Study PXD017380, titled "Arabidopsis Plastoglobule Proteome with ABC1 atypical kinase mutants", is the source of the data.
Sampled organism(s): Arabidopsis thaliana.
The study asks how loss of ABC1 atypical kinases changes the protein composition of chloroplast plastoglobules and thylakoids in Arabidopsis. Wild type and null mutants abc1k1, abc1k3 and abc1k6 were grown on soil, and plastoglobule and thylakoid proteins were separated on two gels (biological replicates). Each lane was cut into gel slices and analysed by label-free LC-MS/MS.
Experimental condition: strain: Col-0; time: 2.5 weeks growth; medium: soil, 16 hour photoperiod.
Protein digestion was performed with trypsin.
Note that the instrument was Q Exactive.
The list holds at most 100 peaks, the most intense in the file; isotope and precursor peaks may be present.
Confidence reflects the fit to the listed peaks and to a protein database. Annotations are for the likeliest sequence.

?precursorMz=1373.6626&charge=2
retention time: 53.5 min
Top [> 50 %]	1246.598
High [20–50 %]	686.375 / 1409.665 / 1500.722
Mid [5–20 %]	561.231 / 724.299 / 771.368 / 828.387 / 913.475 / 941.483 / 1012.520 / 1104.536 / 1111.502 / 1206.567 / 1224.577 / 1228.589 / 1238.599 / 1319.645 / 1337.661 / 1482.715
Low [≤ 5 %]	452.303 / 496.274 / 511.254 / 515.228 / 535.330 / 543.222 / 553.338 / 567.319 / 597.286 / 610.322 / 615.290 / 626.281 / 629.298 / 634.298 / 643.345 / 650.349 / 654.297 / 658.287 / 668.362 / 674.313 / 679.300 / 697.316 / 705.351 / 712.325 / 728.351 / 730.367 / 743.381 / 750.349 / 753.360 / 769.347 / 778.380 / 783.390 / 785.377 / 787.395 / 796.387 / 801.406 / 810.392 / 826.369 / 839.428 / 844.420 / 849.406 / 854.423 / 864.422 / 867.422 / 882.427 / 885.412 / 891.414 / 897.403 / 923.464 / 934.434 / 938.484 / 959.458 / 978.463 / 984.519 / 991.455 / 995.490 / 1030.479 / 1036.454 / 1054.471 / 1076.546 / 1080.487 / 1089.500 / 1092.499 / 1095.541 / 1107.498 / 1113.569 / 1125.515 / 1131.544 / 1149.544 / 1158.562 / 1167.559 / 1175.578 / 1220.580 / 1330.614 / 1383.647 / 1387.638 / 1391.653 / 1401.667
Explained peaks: 686.375 y7, 801.406 y8, 1149.544 y12, 1246.598 y13, 1409.665 y14, 610.322 b7, 796.387 b9, 867.422 b10, 1111.502 b12, 1224.577 b13, 1337.661 b14, 1500.722 b15, 668.362 y7-H2O, 783.390 y8-H2O, 1131.544 y12-H2O, 1228.589 y13-H2O, 1391.653 y14-H2O, 778.380 b9-H2O, 849.406 b10-H2O, 978.463 b11-H2O, 1206.567 b13-H2O, 1319.645 b14-H2O, 1482.715 b15-H2O, 839.428 a10, 553.338 internal-PLGLAT, 561.231 internal-PGGSFD, 597.286 internal-PLGEAE
Putative IDs:
- VAGDGPLGEAEDLLYPGGSFDPLGLATD (prob. 0.90)
Mods: none
Matched intensity: 60%
Cleavages seen: 10 of 27
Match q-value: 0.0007
Measured neutral mass: 2745.311 Da
Cleavage: one end was not made by the enzyme